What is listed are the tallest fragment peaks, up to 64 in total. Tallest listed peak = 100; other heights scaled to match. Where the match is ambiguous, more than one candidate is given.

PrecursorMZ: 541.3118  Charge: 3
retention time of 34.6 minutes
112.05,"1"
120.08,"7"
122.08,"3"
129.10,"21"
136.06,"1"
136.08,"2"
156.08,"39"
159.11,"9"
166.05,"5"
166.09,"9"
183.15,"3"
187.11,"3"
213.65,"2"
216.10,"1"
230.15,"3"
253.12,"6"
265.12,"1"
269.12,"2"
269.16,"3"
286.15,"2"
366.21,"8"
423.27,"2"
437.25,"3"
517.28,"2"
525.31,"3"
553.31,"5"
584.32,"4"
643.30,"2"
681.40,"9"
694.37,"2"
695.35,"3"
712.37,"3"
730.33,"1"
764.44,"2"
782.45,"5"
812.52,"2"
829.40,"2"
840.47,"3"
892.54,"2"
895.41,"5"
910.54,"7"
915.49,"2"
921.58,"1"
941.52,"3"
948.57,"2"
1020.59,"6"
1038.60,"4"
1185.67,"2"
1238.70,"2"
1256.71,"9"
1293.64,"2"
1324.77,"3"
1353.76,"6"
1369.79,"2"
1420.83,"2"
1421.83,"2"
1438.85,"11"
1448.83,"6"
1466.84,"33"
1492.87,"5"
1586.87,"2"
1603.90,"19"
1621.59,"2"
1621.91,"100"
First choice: ERGPIKTKQFAPIH
Reliability: 99%
Competing matches: n/a
Molecular formula: C74H120N22O19
Calculated monoisotopic mass: 1620.9100 Da
Precursor error: +2.2 ppm
Share of listed intensity explained: 70%
Cleavages seen: 11 of 13
Species: Homo sapiens
Fragment assignments:
immonium F: 120.08
y1: 156.08
internal-KT: 230.15
b2-NH3: 269.12
y2: 269.16
b2: 286.15
y3: 366.21
y4: 437.25
a5: 525.31
b5: 553.31
y5: 584.32
b6: 681.40
y6-NH3: 695.35
y6: 712.37
b7-H2O: 764.44
b7: 782.45
y7: 840.47
b8-H2O: 892.54
b8: 910.54
y8: 941.52
b9-H2O: 1020.59
b9: 1038.60
b10: 1185.67
b11-H2O: 1238.70
b11: 1256.71
b12: 1353.76
a13: 1438.85
b13-H2O: 1448.83
b13: 1466.84
y13: 1492.87
precursor: 1621.91

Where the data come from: Organisms in this study: Homo sapiens and Human immunodeficiency virus 1. Conditions of this sample: strain: CD4.221-C*12:02; material: B lymphoblastoid cells; treatment: HIV-1 NL4-3 infection; genotype: virus wild type; time: 3 days post infection; extract: HLA class I peptides (W6/32 immunoprecipitation); fraction: even fraction pool. The peptides were measured without protease digestion. Spectra were acquired on Q Exactive HF.